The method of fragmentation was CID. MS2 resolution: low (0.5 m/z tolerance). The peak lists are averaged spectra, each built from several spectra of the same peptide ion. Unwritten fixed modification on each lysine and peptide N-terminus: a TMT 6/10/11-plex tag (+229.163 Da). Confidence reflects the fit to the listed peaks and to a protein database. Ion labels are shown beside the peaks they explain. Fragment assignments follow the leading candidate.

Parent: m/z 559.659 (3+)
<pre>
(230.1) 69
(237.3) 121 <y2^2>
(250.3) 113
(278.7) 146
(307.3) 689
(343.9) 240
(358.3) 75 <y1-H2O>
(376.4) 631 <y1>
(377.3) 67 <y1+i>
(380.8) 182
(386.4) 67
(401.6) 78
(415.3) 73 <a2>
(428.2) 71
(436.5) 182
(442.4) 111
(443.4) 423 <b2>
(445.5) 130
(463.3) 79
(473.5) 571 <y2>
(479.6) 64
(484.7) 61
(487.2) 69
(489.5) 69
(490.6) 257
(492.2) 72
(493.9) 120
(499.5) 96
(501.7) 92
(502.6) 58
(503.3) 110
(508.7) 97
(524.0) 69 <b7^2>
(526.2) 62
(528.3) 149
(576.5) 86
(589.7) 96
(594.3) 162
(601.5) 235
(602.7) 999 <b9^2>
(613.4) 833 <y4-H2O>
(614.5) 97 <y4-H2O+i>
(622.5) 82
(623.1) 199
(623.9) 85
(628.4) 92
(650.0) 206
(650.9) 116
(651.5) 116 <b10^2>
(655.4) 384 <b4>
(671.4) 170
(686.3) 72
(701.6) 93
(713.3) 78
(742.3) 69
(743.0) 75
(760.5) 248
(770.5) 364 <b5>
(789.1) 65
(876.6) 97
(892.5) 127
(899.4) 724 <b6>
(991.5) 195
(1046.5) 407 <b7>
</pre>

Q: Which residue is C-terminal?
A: Lysine, symbol K.

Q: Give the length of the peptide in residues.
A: A total of 11 residues.

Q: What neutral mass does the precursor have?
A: Mass (neutral) 1675.955 Da, computed as (m/z − 1.00728) × 3.

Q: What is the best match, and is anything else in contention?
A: NVVLDEFGTPK
Reliability: 99%

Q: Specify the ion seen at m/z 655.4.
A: That peak, m/z 655.4, is b4: the first 4 residues (NVVL), charge 1+.